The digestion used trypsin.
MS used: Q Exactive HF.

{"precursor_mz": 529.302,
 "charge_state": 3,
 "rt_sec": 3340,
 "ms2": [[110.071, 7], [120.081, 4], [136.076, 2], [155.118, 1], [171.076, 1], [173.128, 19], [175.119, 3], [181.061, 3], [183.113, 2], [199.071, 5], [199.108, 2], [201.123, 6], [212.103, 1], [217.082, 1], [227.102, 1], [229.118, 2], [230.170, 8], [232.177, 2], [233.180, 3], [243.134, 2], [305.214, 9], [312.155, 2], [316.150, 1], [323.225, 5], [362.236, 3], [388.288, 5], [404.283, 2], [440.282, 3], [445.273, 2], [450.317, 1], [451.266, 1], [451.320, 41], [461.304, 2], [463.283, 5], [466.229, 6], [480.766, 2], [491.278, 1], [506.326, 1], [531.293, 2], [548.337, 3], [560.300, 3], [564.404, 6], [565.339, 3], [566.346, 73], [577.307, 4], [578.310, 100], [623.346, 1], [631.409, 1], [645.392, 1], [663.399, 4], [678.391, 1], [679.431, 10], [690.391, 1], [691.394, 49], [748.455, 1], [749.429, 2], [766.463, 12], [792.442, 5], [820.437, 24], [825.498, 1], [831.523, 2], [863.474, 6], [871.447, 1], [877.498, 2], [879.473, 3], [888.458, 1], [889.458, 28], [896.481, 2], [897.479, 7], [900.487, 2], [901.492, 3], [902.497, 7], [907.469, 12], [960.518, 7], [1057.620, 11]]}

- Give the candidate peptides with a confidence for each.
  1. (+304.21)-GTDLESLDK(+304.21), probability 0.99

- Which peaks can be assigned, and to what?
  173.128  int SL-CO
183.113  int SL-H2O
199.071  int TD-H2O
201.123  int SL
217.082  int TD
229.118  int DL
243.134  int LE
305.214  tag ion
316.150  int SLD
362.236  b(1)
445.273  b(2)-H2O
451.320  y(1)
463.283  b(2)
548.337  y(2)-H2O
560.300  b(3)-H2O
566.346  y(2)
578.310  b(3)
663.399  a(4)
679.431  y(3)
691.394  b(4)
748.455  y(4)-H2O
749.429  y(4)-NH3
766.463  y(4)
792.442  a(5)
820.437  b(5)
877.498  y(5)-H2O
879.473  a(6)
889.458  b(6)-H2O
907.469  b(6)

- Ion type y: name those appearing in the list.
  y1, y2, y3 and y4.